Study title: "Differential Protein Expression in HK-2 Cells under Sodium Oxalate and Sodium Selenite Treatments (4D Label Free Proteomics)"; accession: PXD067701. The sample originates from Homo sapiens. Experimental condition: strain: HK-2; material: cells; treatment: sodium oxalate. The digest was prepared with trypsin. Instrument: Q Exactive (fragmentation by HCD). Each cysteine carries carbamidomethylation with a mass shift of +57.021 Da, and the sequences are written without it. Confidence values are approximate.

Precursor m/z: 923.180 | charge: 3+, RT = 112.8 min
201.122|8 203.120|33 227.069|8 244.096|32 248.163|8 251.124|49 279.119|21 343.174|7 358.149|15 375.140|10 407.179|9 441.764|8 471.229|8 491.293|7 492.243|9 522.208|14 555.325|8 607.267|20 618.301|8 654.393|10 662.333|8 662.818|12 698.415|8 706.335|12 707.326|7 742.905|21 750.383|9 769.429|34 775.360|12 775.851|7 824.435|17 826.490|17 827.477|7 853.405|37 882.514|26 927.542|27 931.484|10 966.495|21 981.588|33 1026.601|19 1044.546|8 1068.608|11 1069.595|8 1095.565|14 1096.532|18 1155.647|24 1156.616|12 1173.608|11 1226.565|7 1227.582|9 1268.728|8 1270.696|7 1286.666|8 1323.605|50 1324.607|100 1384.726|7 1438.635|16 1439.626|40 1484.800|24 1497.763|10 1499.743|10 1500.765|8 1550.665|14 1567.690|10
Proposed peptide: TGVAVARAVGSVTVYYEVAGHLRTYK
How sure: 60%
Competing matches: none found
Precursor neutral mass: 2766.518 Da
Peak labels: y12 = 1499.743; y12++ = 750.383; b10 = 882.514; b10++ = 441.764; b12 +SV = 1068.608; b14 +TV = 1268.728; b21++ = 1044.546; y10-NH3 = 1156.616